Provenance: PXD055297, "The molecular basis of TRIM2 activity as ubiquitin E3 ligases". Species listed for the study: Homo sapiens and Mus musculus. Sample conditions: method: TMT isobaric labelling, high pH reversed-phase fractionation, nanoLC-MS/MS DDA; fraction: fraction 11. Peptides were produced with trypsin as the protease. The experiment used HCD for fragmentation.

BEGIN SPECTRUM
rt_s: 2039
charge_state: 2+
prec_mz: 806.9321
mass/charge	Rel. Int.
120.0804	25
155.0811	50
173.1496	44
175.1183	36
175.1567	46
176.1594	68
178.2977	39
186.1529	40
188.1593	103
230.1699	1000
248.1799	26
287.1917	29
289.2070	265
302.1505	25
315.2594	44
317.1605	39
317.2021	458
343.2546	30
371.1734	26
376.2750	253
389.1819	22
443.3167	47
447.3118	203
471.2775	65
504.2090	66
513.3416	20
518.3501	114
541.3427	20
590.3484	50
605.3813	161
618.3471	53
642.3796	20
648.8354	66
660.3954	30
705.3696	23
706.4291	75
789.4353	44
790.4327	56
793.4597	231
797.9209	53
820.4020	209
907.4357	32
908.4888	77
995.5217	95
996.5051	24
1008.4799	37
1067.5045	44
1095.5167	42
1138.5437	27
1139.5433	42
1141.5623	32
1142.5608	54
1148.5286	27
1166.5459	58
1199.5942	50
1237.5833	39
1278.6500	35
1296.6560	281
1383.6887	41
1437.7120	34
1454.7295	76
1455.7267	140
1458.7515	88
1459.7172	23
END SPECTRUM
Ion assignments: Imm-F = 120.08; int PG = 155.08; tag ion = 230.17; a1 = 289.21; int PGF = 302.15; b1 = 317.20; y1 = 376.28; int PGFS = 389.18; y2 = 447.31; b3 = 471.28; int PGFSD = 504.21; y3 = 518.35; a4 = 590.35; y4 = 605.38; b4 = 618.35; y11 2+ = 648.84; b5 = 705.37; y5 = 706.43; y6 = 793.46; precursor-H2O 2+ = 797.92; b6 = 820.40; b7 = 907.44; y7 = 908.49; y8 = 995.52; b8 = 1008.48; b9 = 1095.52; b10 = 1166.55; b11 = 1237.58; y11-H2O = 1278.65; y11 = 1296.66
Shortlist:
1. (tmt)-SPGFSDSTSAAK(tmt), very strong, 99%
Modifications: a TMT 6/10/11-plex tag on the N-terminus and a TMT 6/10/11-plex tag on K12; Explained intensity: 73%; Bonds covered: 10 of 11; Species: Mus musculus; Precursor neutral mass: 1611.850 Da; Stretches of unproven order: P2-G3